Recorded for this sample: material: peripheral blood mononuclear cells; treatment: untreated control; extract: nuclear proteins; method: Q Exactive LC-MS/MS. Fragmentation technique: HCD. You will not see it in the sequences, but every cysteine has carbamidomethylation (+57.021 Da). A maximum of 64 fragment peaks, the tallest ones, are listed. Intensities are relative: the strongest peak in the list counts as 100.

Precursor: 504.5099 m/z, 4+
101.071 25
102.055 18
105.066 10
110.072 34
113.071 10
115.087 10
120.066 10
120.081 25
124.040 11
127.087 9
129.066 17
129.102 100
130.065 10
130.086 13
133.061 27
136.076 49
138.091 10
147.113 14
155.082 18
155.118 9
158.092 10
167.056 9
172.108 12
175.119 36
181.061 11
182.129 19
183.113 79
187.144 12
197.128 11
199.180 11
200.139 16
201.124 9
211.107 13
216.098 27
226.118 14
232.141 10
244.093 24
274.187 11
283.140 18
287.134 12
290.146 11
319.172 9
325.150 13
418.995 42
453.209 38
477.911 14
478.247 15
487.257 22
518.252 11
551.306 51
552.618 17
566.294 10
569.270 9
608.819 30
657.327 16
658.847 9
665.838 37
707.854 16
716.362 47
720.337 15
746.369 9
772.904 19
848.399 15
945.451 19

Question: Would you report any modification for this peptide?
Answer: No, there is none to report.

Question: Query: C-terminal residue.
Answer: Aspartate, symbol D.

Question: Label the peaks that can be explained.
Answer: 290.15 is y2, 518.25 is y4, 746.37 is y6, 487.26 is y8(2+), 551.31 is y9(2+), 608.82 is y10(2+), 665.84 is y11(2+), 716.36 is y12(2+), 477.91 is y12(3+), 772.90 is y13(2+), 478.25 is y8-H2O(2+), 657.33 is y11-NH3(2+), 707.85 is y12-NH3(2+), 211.11 is b2-NH3, 325.15 is b3-H2O, 453.21 is b4-H2O, 566.29 is b5-H2O, 101.07 is a1, 200.14 is a2, 102.06 is Imm-E

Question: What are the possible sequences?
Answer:
1. QVDQLTNDKARVEVERD [very high]
Another precursor seems to contribute: SQAPGQPGASQWGSR (3+, m/z 505.24): 175.12 is y1, 216.10 is b2, 287.13 is b3, 319.17 is y3, 569.27 is b6, 720.34 is y6, 848.40 is y8, 945.45 is y9